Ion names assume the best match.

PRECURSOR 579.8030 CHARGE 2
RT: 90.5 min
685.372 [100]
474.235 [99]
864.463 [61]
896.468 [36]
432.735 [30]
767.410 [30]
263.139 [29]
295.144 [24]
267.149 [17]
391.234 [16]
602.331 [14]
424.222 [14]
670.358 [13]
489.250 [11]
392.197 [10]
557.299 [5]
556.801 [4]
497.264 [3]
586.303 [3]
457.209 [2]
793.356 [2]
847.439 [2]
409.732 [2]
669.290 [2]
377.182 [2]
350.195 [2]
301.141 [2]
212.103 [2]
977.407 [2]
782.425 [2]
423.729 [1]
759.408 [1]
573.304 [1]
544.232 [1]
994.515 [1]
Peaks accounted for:
| m/z | ion |
|---|---|
| 263.139 | y2 +PF |
| 377.182 | y3 +N |
| 474.235 | y4 +P |
| 573.304 | y5 +V |
| 670.358 | y6 +P |
| 767.410 | y7 +P |
| 864.463 | y8 +P |
| 295.144 | b2 +FF |
| 392.197 | b3 +P |
| 489.250 | b4 +P |
| 586.303 | b5 +P |
| 685.372 | b6 +V |
| 782.425 | b7 +P |
| 896.468 | b8 +N |
| 457.209 | y4-NH3 |
| 847.439 | y8-NH3 |
| 267.149 | a2 |
| 212.103 | PN internal |
| 391.234 | PPPV internal |
| 602.331 | PPPVPN internal |
ID: FFPPPVPNPF [firm]
Elemental formula: C61H79N11O12; Share of listed intensity explained: 87%; Cleavages seen: 7 of 9; Order taken from the database: P9-F10

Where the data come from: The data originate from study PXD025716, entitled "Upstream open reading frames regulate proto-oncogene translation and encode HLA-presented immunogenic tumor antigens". This one is from Homo sapiens. Recorded for this sample: material: CD34-enriched hematopoietic progenitor cells from mobilized blood; clinical group: benign (no hematological malignancy); extract: HLA class I peptides (W6/32 immunoaffinity); method: nano-LC-MS/MS, Orbitrap Fusion Lumos, CID, positive. Digestion enzyme: none used. Method used for fragmentation: CID.